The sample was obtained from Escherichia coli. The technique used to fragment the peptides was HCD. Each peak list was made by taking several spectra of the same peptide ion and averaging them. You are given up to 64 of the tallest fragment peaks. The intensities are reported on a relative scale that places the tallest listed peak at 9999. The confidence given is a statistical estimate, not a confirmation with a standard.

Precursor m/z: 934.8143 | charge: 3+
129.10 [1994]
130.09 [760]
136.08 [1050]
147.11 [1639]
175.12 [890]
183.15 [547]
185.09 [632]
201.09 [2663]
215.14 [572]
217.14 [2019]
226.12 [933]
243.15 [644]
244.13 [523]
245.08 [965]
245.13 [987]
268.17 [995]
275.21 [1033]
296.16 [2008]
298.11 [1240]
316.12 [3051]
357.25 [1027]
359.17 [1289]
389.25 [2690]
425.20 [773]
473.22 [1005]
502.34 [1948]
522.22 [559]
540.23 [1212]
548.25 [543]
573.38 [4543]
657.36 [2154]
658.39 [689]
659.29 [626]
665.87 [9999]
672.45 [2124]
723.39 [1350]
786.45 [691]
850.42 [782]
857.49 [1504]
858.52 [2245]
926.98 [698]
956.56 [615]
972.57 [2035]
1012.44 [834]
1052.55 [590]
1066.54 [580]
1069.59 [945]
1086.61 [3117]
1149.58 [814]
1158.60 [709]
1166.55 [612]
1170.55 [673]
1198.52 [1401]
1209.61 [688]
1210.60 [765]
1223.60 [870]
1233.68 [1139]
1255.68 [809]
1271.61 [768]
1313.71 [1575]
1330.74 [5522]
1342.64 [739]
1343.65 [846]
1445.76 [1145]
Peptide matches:
1. ERFDWVAFDESRPLPVSVPSMPLK 0.60
Ions assigned: y1-H2O (129.10), y1 (147.11), y3 (357.25), b21++ (1223.60), b20-NH3++ (1149.58), y1-NH3 (130.09), b9 (1166.55), b4 (548.25)